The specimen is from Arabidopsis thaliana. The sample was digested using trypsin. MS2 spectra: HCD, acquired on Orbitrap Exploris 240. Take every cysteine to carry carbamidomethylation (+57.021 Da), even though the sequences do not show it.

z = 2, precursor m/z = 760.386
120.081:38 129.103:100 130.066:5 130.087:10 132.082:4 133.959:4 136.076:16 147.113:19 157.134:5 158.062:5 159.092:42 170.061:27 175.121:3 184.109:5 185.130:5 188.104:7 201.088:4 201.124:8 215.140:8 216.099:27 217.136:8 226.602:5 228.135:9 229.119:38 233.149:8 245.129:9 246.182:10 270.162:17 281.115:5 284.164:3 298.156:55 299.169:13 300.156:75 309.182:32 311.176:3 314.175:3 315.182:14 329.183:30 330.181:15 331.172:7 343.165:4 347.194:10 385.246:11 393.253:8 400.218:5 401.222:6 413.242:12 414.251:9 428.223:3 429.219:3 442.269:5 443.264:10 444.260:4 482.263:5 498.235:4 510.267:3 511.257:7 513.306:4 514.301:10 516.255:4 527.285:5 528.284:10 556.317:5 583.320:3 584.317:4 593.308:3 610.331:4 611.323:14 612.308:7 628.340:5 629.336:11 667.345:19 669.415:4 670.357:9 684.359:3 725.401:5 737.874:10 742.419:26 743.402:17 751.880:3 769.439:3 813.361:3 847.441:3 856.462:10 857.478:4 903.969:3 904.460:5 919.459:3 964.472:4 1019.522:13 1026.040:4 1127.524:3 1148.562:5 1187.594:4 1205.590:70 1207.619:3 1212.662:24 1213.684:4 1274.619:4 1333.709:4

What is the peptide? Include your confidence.
WKGEYSVNYFVK, 99%

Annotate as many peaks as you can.
147.113 = y1, 246.182 = y2, 393.253 = y3, 556.317 = y4, 670.357 = y5, 769.439 = y6, 856.462 = y7, 1019.522 = y8, 510.267 = y8++, 1148.562 = y9, 1205.590 = y10, 667.345 = y11++, 315.182 = b2, 1127.524 = b9, 129.103 = y1-H2O, 130.087 = y1-NH3, 1187.594 = y10-H2O, 298.156 = b2-NH3, 751.880 = precursor-NH3++, 120.081 = F immonium, 136.076 = Y immonium, 159.092 = W immonium

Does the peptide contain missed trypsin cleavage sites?
Yes, 1: after K2.